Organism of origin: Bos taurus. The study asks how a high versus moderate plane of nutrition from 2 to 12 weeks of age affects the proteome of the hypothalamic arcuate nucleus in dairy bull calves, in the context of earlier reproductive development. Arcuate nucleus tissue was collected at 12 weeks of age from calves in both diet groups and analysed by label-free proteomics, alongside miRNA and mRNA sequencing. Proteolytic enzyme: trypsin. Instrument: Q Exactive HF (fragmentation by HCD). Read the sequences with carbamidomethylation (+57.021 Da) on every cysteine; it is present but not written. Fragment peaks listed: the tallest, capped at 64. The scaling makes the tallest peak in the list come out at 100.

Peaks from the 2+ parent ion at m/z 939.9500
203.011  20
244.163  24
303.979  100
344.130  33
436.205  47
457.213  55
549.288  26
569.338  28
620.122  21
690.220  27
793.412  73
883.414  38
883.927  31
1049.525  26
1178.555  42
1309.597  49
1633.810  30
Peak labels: 436.21: y4, 549.29: y5 +L, 793.41: y7 +PF, 1049.53: y9 +QQ, 1178.56: y10 +E, 1309.60: y11 +M, 883.41: y15^2, 457.21: b4, 344.13: internal PMD
Match: IPMDIMEQQPFLSDSK (confidence 99%)
Monoisotopic mass: 1877.8903 Da
Intensity explained: 58%
Bond coverage: 8 of 15
Neutral mass: 1877.885 Da